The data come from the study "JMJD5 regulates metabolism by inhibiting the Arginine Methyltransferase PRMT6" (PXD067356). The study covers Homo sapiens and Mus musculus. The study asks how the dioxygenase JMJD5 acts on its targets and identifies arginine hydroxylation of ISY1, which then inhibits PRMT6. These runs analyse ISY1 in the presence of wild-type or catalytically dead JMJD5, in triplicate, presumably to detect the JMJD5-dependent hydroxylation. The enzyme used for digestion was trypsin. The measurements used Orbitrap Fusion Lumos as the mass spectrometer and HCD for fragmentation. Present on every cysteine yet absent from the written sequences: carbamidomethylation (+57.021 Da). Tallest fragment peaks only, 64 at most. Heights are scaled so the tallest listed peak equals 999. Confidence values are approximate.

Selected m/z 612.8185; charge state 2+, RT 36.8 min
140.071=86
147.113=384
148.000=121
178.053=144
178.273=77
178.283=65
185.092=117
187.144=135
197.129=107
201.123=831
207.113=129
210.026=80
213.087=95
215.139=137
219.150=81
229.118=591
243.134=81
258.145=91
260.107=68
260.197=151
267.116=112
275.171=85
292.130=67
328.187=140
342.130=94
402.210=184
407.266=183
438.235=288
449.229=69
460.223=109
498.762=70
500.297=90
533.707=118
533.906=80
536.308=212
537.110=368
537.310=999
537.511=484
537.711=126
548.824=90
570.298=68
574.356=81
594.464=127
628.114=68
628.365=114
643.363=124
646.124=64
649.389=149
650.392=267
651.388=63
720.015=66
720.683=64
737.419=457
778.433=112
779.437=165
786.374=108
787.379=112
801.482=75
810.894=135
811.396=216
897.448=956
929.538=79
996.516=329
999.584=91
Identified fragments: {"y(1)+ +K": 147.113, "y(2)+ +Q": 275.171, "y(3)+ +Y": 438.235, "y(5)+ +IV": 650.392, "y(6)+ +S": 737.419, "y(7)+ +C": 897.448, "y(7)++": 449.229, "y(8)+ +V": 996.516, "y(8)++": 498.762, "b(2)+ +DL": 229.118, "b(3)+ +V": 328.187, "y(2)-NH3+": 258.145, "a(2)+": 201.123, "internal VC": 260.107, "internal YQ": 292.130, "internal LVCS": 460.223}
Peptide call: DLVCSIVYQK (99%)
Mods: only the fixed ones; Formula: C54H89N13O17S; Calculated mass: 1223.6220 Da; Share of listed intensity explained: 41%; Bond coverage: 7 of 9; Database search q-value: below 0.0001; Order taken from the database: D1-L2, I6-V7